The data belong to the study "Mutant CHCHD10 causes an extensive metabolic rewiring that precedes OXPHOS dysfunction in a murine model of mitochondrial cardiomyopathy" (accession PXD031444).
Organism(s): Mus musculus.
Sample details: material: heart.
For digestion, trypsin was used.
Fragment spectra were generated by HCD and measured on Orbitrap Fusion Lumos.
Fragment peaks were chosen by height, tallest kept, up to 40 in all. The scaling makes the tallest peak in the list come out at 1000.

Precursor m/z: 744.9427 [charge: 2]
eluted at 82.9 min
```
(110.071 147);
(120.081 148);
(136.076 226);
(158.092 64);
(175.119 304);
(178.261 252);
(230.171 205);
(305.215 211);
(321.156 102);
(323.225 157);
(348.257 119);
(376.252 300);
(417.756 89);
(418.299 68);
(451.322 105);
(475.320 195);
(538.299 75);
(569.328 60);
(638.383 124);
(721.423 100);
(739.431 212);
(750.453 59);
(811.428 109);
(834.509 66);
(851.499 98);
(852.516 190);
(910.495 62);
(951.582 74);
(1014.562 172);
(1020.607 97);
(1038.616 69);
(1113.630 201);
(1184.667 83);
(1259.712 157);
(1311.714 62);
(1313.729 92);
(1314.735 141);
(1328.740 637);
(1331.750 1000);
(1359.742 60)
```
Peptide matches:
  (+304.21)-AVYTLVSLYR (confident)
PTMs: a TMTpro tag on the N-terminus
Calculated mass: 1487.8673 Da
Precursor error: +2.4 ppm
Share of listed intensity explained: 46%
Bond coverage: 8 of 9
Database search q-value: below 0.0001
Protein: Diablo IAP-binding mitochondrial protein (Diablo, Q9JIQ3)
Protein positions: 104-113
Observed mass: 1487.871 Da
Marked peaks: 175.119 is y1, 376.252 is b1, 136.076 is immonium Y, 739.431 is b4, 305.215 is whole tag, 1113.630 is y9, 475.320 is b2, 852.516 is b5, 1014.562 is y8, 638.383 is b3, 348.257 is a1, 321.156 is y2-NH3, 721.423 is b4-H2O, 851.499 is y7, 1020.607 is b7-H2O, 538.299 is y4, 951.582 is b6, 1038.616 is b7, 834.509 is b5-H2O, 158.092 is y1-NH3, 750.453 is y6